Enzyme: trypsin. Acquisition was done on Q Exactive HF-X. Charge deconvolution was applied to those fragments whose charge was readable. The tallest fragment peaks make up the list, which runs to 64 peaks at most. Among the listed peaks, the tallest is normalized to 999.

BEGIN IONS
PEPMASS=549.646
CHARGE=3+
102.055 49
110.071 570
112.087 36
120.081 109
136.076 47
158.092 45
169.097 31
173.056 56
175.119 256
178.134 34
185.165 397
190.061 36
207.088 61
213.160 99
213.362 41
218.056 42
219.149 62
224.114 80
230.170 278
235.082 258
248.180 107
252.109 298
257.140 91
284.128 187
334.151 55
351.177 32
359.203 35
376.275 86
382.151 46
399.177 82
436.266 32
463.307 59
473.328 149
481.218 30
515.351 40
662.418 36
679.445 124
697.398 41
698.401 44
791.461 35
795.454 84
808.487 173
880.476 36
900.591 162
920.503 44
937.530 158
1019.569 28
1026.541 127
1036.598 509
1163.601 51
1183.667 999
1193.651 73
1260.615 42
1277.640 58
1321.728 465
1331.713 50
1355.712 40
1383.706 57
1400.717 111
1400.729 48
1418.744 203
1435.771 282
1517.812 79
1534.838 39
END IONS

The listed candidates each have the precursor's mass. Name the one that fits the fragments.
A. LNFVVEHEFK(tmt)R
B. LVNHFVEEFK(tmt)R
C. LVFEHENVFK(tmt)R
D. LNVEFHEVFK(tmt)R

Choice B, LVNHFVEEFK(tmt)R.

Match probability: 0.99
Peak annotations:
- y7, 1183.667
- imm(H), 110.071
- y6, 1036.598
- a2, 185.165
- int NH, 252.109
- whole tag, 230.170
- y1, 175.119
- y4, 808.487
- y5, 937.530
- y3, 679.445
- imm(F), 120.081
- b2, 213.160
- int NHF, 399.177
- int NH-CO, 224.114
- imm(E), 102.055
- y1-NH3, 158.092
- y5-NH3, 920.503
- y2-NH3, 515.351
- y3-NH3, 662.418
- imm(R-NH3), 112.087
- y4-NH3, 791.461
- int VNH, 351.177
- y6-NH3, 1019.569